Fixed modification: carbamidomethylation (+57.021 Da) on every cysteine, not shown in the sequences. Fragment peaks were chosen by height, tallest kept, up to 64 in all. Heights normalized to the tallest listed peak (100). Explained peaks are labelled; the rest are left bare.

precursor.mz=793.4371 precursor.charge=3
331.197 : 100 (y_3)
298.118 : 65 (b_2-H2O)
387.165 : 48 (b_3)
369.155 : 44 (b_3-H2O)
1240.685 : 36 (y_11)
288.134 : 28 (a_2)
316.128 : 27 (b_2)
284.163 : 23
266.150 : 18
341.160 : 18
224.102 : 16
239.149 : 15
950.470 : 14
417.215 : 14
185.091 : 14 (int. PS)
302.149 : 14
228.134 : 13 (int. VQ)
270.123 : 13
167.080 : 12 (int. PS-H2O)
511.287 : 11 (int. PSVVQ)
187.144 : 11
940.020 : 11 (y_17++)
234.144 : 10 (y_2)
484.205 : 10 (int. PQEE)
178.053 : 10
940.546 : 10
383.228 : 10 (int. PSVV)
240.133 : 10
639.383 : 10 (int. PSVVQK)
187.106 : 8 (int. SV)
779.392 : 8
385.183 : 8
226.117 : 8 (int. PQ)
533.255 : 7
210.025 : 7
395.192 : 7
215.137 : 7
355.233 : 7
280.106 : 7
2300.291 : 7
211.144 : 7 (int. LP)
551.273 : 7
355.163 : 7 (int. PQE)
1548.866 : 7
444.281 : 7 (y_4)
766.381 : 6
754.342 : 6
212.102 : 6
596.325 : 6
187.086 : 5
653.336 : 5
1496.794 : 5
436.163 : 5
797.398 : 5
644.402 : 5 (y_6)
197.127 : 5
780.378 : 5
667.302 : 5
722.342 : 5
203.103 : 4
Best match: EWALPSVVQKPQEELSLLPSK [very likely, 90%]
Calculated mass: 2377.2893 Da | Share of listed intensity explained: 59% | Bonds covered: 8 of 20 | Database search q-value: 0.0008 | Protein match: Spermatogenesis associated 31 subfamily D, member 1D (Spata31d1d, E9Q5W2) | Protein positions: 523-543 | Neutral mass: 2377.289 Da | Residues whose order the peaks leave open: E1-W2, P5-K10, P11-L15, S16-L17, S20-K21

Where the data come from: The origin of the sample is Mus musculus. Sample conditions: strain: C57BL/6J; material: testis; time: 8 weeks of age; extract: calmodulin immunoprecipitation eluate. The digest was prepared with trypsin. For these measurements the instrument was Q Exactive HF. Charge deconvolution was applied to those fragments whose charge was readable.